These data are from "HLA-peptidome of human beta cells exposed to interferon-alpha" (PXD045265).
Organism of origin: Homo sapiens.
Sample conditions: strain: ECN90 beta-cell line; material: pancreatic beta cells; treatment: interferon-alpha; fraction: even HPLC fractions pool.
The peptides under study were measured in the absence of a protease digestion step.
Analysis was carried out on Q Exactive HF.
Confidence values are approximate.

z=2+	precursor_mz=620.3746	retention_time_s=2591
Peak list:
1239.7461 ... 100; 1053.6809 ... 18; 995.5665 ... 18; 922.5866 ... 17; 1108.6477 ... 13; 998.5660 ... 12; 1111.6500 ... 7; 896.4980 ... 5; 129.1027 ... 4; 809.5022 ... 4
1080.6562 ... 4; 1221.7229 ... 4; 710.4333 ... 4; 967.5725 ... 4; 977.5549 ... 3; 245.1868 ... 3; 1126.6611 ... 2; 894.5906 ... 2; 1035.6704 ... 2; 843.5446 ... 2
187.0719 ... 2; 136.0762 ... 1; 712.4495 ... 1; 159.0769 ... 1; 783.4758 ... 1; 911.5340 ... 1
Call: KLSQERPGVLL
Match confidence: high, 99%
Modifications: none
Elemental formula: C55H98N16O16
Theoretical neutral mass: 1238.7347 Da
Precursor error: -0.0 ppm
Share of listed intensity explained: 72%
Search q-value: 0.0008
Protein: Tubulin--tyrosine ligase-like protein 12 (TTLL12, Q14166)
Position in protein: 346-356
Species: Homo sapiens
Residues the ladder does not order: E5-G8
Peak annotations: 245.19 (y2), 783.48 (y7), 896.50 (b8), 911.53 (y8), 967.57 (a9), 977.55 (b9-H2O), 995.57 (b9), 998.57 (y9), 1080.66 (a10), 1108.65 (b10), 1111.65 (y10), 1239.75 (p)